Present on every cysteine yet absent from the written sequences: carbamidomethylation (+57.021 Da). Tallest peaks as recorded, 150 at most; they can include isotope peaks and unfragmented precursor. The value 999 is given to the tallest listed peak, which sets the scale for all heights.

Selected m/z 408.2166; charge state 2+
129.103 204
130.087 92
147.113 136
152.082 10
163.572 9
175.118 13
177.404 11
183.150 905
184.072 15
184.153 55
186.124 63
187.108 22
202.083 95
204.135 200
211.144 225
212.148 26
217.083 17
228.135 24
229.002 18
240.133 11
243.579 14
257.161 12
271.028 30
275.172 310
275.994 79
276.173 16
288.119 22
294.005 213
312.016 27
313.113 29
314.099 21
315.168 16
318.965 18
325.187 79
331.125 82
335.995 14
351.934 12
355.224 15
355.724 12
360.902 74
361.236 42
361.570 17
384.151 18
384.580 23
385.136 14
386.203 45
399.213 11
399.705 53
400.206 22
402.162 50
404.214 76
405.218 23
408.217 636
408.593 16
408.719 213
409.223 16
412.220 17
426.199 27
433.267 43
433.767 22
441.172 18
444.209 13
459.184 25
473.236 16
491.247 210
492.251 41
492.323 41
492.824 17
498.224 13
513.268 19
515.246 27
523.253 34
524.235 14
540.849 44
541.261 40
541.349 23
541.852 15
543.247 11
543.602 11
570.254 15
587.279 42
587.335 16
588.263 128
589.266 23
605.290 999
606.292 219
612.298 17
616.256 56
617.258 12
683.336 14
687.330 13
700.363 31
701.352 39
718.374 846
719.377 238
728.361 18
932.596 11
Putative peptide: PLNSEAGK
ID confidence: almost certain, 99%
Next best: -
PTMs: none
Molecular formula: C34H58N10O13
Precursor error: +0.2 ppm
Explained intensity: 85%
Order taken from the database: none
Matched peaks: y1 147.113 | y2 204.135 | y3 275.172 | y4 404.214 | y5 491.247 | y6 605.290 | y7 718.374 | b2 211.144 | b3 325.187 | b4 412.220 | b5 541.261 | b6 612.298 | y1-18 129.103 | y1-17 130.087 | y2-18 186.124 | y2-17 187.108 | y3-18 257.161 | y4-18 386.203 | y5-18 473.236 | y6-18 587.279 | y6-17 588.263 | y7-18 700.363 | y7-17 701.352 | b5-18 523.253 | b5-17 524.235 | a2 183.150 | a5 513.268 | p-18^2+ 399.213 | p-17^2+ 399.705 | p^2+ 408.217 | int(NS-18) 184.072 | int(NS) 202.083 | int(SE) 217.083 | int(LN) 228.135 | int(SEA) 288.119 | int(NSE-18) 313.113 | int(LNS) 315.168 | int(NSE) 331.125 | int(NSEA) 402.162 | int(LNSE) 444.209 | a2 M+1 184.153 | b2 M+1 212.148 | y3 M+1 276.173 | p-17^2+ M+1 400.206 | y4 M+1 405.218 | p^2+ M+1 408.719 | p^2+ M+2 409.223 | y5 M+1 492.251 | y6-17 M+1 589.266 | y6 M+1 606.292 | y7 M+1 719.377

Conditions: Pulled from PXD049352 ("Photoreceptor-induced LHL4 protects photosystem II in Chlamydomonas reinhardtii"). The material is from Chlamydomonas reinhardtii. Protease for the digest: trypsin. Instrument of acquisition: Orbitrap Exploris 480.